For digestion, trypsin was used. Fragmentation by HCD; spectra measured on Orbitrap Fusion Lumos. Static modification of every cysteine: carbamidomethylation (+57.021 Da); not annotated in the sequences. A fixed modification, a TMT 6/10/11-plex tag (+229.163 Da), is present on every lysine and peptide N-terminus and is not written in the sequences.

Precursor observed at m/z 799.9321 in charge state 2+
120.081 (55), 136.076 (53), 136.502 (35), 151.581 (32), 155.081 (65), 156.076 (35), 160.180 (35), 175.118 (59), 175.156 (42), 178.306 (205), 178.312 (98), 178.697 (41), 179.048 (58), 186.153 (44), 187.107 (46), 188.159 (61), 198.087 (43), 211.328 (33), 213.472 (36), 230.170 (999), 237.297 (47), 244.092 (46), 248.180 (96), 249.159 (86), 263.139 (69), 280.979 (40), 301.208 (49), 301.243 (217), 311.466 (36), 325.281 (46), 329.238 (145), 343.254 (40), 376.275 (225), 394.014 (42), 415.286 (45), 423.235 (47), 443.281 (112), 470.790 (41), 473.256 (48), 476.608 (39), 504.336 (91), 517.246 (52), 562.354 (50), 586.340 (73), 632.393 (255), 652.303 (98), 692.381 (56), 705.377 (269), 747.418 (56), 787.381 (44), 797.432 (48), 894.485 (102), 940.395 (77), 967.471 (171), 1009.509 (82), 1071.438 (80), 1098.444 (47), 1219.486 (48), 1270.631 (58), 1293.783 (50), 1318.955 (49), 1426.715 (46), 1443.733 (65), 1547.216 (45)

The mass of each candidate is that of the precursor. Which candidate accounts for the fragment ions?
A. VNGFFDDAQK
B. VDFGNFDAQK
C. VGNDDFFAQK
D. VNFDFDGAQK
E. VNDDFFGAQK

The answer is D. Matches among the b and y ions: 5 for A, 4 for B, 4 for C, 11 for D and 7 for E.

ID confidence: firm, 99%
Ion assignments:
376.275 → y1 +K
504.336 → y2 +Q
632.393 → y4 +GA
747.418 → y5 +D
894.485 → y6 +F
1009.509 → y7 +D
1270.631 → y9 +NF
329.238 → b1 +V
443.281 → b2 +N
705.377 → b4 +FD
967.471 → b6 +FD
301.243 → a1
415.286 → a2
562.354 → a3
244.092 → internal-DGA
120.081 → F immonium
230.170 → cleaved tag